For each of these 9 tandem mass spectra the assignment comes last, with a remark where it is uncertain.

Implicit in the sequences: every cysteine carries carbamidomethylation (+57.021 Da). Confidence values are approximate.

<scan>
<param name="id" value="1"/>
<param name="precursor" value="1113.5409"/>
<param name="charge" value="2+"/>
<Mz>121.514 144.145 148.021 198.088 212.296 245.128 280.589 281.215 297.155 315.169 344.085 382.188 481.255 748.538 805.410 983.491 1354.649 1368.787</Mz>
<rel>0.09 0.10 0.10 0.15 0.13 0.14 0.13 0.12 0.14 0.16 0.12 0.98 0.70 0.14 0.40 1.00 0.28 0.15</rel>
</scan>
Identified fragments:
983.491 → y9
1354.649 → y12
315.169 → b3
198.088 → b2-18
297.155 → b3-18
Assignment: NTVLDDTIELEPLTGEDSHK - 0.60
Precursor neutral mass: 2225.067 Da

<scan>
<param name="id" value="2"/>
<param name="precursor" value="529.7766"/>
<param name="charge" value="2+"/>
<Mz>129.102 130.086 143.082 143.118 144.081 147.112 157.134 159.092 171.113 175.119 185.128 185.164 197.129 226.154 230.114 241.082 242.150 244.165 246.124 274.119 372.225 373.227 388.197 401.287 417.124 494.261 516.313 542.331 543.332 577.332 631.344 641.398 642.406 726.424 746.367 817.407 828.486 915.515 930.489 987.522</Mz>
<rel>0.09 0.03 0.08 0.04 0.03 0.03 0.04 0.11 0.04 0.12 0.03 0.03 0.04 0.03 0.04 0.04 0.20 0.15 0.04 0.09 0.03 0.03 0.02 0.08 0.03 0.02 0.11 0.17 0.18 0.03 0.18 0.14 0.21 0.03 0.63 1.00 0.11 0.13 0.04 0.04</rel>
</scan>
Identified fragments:
175.119 → y1
401.287 → y3
516.313 → y4
631.344 → y5
746.367 → y6
817.407 → y7
930.489 → y8
494.261 → y9^2
242.150 → b3
143.118 → int(GL-28)
157.134 → int(LA-28)
171.113 → int(GL)
185.128 → int(LA)
417.124 → int(ADDD)
Assignment: AGLADDDILR - 0.99
Precursor neutral mass: 1057.539 Da

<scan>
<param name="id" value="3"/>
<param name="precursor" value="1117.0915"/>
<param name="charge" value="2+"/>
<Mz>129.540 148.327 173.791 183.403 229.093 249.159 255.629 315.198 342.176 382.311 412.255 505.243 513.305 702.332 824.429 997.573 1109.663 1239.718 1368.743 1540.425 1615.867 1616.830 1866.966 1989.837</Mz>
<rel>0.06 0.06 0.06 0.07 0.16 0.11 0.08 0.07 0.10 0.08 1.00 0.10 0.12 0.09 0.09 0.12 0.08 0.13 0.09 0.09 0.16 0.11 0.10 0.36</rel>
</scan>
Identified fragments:
412.255 → y4
513.305 → y5
1109.663 → y11
1615.867 → y15
505.243 → b4
249.159 → a2
229.093 → int(NN)
342.176 → int(NNI)
Assignment: LYNNITFEELGALLETPPAK - 0.90
Precursor neutral mass: 2232.168 Da

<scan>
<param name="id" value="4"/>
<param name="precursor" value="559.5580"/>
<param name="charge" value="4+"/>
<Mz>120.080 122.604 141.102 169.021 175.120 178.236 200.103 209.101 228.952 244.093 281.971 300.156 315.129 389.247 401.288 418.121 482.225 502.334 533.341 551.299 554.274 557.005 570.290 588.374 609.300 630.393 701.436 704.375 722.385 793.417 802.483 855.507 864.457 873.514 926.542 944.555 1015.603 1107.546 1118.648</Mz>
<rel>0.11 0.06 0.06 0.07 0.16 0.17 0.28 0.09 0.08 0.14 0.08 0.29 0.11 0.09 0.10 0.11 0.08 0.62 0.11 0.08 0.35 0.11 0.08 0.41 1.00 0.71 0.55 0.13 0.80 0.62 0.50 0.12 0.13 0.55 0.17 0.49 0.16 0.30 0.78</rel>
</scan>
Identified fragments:
175.120 → y1
401.288 → y3
502.334 → y4
630.393 → y5
701.436 → y6
802.483 → y7
873.514 → y8
944.555 → y9
1015.603 → y10
209.101 → b2
609.300 → b6
722.385 → b7
793.417 → b8
864.457 → b9
1107.546 → b11
554.274 → b11^2
855.507 → y8-18
926.542 → y9-18
704.375 → b7-18
200.103 → int(AQ)
244.093 → int(QD)
300.156 → int(ALD)
315.129 → int(AQD)
Assignment: AHTALDLAAQDLAAATAQTLLR - 0.99
Precursor neutral mass: 2234.203 Da

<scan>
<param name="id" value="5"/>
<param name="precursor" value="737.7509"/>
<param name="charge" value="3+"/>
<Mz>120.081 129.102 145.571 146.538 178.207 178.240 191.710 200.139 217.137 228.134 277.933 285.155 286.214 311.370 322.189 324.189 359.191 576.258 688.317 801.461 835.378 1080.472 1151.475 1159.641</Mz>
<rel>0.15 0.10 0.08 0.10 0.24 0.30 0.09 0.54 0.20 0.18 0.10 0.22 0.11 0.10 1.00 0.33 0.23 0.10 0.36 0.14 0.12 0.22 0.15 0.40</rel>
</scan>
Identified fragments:
359.191 → y3
1159.641 → y10
228.134 → b2
285.155 → b3
129.102 → y1-18
200.139 → a2
Assignment: NLGLDIANLKPALYLKDPDK - 0.60
Precursor neutral mass: 2210.231 Da

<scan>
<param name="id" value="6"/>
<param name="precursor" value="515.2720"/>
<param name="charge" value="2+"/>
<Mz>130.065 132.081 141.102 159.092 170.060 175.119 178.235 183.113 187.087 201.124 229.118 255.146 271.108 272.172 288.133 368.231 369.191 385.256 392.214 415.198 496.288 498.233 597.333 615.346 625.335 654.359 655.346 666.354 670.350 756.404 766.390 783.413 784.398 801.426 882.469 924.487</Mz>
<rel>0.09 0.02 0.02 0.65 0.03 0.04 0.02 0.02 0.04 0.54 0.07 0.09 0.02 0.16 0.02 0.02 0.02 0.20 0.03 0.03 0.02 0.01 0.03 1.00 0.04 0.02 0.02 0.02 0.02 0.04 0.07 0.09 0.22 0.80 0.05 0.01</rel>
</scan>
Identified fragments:
175.119 → y1
272.172 → y2
385.256 → y3
615.346 → y5
801.426 → y6
229.118 → b2
415.198 → b3
255.146 → y2-17
368.231 → y3-17
496.288 → y4-18
597.333 → y5-18
783.413 → y6-18
784.398 → y6-17
392.214 → y6-18^2
498.233 → b4-18
201.124 → a2
288.133 → int(WT)
159.092 → imm W
Assignment: DLWTELPR - 0.99
Precursor neutral mass: 1028.529 Da

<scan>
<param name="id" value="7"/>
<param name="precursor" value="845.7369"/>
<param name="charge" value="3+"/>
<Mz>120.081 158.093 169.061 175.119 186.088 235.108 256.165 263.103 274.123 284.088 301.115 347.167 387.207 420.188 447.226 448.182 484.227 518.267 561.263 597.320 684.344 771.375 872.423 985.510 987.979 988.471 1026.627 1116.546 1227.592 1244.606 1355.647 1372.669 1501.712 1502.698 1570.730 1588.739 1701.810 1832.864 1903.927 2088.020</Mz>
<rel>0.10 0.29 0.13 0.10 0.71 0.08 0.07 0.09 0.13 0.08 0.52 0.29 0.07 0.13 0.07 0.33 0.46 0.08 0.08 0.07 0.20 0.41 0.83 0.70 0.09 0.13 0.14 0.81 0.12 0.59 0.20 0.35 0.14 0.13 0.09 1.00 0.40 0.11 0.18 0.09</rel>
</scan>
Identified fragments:
175.119 → y1
347.167 → y3
484.227 → y4
684.344 → y6
771.375 → y7
872.423 → y8
985.510 → y9
1116.546 → y10
1244.606 → y11
1372.669 → y12
1501.712 → y13
1588.739 → y14
1701.810 → y15
1832.864 → y16
987.979 → y18^2
2088.020 → y19
186.088 → b2
301.115 → b3
448.182 → b4
561.263 → b5
1227.592 → y11-17
1355.647 → y12-17
1570.730 → y14-18
169.061 → b2-17
284.088 → b3-17
158.093 → a2
420.188 → a4
235.108 → int(DF-28)
256.165 → int(IAA)
263.103 → int(DF)
274.123 → int(AAM)
387.207 → int(IAAM)
447.226 → int(ADFI)
120.081 → imm F
Assignment: NADFIAAMLSEQQMLTSSIHGDR - 0.99
Precursor neutral mass: 2534.189 Da

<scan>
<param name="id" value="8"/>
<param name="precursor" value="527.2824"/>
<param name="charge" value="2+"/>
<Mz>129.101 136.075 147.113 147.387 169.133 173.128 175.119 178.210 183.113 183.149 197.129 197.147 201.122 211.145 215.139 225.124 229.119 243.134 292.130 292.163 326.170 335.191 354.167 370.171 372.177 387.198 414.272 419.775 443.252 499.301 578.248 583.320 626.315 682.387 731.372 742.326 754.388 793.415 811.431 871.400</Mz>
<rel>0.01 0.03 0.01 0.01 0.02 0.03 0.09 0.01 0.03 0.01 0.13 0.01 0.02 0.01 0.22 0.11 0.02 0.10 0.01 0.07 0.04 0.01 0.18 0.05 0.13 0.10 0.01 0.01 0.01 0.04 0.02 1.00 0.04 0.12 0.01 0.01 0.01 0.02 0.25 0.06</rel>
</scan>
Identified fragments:
175.119 → y1
387.198 → y3
583.320 → y5
292.163 → y5^2
682.387 → y6
811.431 → y7
243.134 → b2
372.177 → b3
370.171 → y3-17
793.415 → y7-18
225.124 → b2-18
354.167 → b3-18
215.139 → a2
169.133 → int(VP-28)
197.129 → int(VP)
201.122 → int(EV-28)
229.119 → int(EV)
326.170 → int(EVP)
Assignment: EIEVPVPDR - 0.99
Precursor neutral mass: 1052.550 Da

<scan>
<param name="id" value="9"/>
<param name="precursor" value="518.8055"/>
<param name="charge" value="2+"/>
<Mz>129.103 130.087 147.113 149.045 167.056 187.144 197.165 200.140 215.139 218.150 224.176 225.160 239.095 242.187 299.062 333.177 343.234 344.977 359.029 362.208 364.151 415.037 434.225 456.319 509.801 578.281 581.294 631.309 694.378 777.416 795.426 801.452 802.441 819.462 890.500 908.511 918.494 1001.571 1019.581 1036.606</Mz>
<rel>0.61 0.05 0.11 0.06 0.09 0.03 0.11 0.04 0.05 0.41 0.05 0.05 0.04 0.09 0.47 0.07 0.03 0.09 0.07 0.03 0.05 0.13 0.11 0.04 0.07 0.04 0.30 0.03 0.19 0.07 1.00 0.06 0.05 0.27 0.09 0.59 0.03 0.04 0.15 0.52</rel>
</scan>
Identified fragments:
147.113 → y1
218.150 → y2
333.177 → y3
434.225 → y4
581.294 → y5
694.378 → y6
795.426 → y7
908.511 → y8
242.187 → b2
343.234 → b3
456.319 → b4
819.462 → b7
890.500 → b8
129.103 → y1-18
130.087 → y1-17
200.140 → y2-18
777.416 → y7-18
224.176 → b2-18
225.160 → b2-17
801.452 → b7-18
802.441 → b7-17
509.801 → precursor-18^2
1036.606 → precursor
187.144 → int(LT-28)
215.139 → int(LT)
362.208 → int(TIF)
364.151 → int(FTD)
Assignment: KLTIFTDAK - 0.99
Precursor neutral mass: 1035.596 Da

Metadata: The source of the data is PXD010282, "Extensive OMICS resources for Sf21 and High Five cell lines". Species listed for the study: Spodoptera frugiperda and Trichoplusia ni. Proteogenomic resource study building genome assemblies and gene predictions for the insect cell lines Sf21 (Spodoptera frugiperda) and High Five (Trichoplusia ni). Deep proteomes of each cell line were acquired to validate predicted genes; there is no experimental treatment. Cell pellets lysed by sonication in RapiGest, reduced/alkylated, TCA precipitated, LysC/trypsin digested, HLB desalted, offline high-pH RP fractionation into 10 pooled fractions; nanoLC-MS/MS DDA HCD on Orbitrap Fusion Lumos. Protein digestion was performed with trypsin. Note that fragments of known charge are reported as if singly charged.